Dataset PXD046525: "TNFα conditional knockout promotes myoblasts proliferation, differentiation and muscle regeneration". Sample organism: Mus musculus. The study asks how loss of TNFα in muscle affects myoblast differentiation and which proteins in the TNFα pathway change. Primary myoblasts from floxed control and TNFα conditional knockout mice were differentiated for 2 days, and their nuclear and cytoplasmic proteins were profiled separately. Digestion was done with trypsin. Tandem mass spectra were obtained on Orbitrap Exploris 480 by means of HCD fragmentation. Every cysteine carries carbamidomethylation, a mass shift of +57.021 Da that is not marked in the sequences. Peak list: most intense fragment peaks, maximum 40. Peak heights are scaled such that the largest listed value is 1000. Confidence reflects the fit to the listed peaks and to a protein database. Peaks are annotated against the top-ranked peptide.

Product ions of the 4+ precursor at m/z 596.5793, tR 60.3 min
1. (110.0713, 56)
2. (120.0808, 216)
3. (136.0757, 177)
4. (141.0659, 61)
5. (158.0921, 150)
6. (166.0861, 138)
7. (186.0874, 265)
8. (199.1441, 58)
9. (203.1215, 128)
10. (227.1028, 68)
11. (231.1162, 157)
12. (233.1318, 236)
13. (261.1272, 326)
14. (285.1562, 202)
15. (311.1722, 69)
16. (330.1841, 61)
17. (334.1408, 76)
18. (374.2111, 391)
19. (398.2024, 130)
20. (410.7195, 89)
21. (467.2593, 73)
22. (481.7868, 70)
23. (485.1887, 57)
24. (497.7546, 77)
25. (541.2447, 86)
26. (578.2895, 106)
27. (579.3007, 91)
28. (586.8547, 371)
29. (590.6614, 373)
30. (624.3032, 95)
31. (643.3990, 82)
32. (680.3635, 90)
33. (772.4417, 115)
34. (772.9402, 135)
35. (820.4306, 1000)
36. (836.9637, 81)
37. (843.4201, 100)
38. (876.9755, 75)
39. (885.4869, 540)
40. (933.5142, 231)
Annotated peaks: a2 158.0921 | b2 186.0874 | b3 285.1562 | internal VVM 330.1841 | y8++ 481.7868 | internal PEEE 485.1887 | y10++ 586.8547 | y15+++ 590.6614 | y11++ 643.3990 | y13++ 772.4417 | y13++ M+1 772.9402 | y14++ 836.9637 | y15-NH3++ 876.9755 | y15++ 885.4869
Peptide matches:
1. NAVVMVPEEEIPIPSRPPRPR (very likely)
Modifications: none
Molecular formula: C105H175N31O30S
Calculated monoisotopic mass: 2382.2842 Da
Error: +1.6 ppm
Explained intensity: 37%
Cleavages seen: 8 of 20
Source protein: Anthrax toxin receptor 2 (Antxr2, Q6DFX2)
Organism: Mus musculus
Precursor neutral mass: 2382.288 Da